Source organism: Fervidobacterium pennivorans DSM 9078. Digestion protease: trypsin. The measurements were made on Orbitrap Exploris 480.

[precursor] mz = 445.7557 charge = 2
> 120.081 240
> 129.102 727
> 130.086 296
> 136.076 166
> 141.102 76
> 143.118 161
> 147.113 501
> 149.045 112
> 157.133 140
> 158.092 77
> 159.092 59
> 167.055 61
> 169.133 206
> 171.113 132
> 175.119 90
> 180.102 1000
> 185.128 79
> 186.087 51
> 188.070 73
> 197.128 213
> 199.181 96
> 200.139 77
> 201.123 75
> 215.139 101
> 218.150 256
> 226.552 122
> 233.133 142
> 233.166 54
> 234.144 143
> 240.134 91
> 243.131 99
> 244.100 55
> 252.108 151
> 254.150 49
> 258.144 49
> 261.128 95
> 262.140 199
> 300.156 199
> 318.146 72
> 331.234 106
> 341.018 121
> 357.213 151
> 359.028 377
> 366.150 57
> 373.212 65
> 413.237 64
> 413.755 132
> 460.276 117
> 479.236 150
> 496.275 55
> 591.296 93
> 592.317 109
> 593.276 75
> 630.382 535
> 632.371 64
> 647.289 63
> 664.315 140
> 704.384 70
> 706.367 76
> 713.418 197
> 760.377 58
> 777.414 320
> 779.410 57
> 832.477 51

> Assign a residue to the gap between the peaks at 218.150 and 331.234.
The gap is 113.084, which matches leucine or isoleucine (L/I), residue mass 113.084.

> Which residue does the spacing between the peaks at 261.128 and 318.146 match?
Gap 57.018: glycine (G), residue mass 57.021.

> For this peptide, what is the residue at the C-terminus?
Lysine, symbol K.

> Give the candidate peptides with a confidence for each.
LM[+15.9949]GIELAK
Assignment confidence: 0.99

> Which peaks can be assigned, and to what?
y(1)-H2O = 129.102 | y(6) = 630.382 | y(1) = 147.113 | y(7) = 777.414 | y(1)-NH3 = 130.086 | y(2) = 218.150 | b(2)-CH4SO = 197.128 | int GIE = 300.156 | y(7)-CH4SO = 713.418 | a(2) = 233.133 | parent-CH4SO(2+) = 413.755 | y(4) = 460.276 | y(3) = 331.234 | b(2) = 261.128 | y(2)-H2O = 200.139 | y(2)-NH3 = 201.123 | b(3) = 318.146 | int GIEL = 413.237 | b(5)-CH4SO = 496.275 | b(3)-CH4SO = 254.150

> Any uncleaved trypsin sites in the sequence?
No.

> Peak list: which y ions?
y1, y2, y3, y4, y6 and y7.

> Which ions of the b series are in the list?
b2 and b3.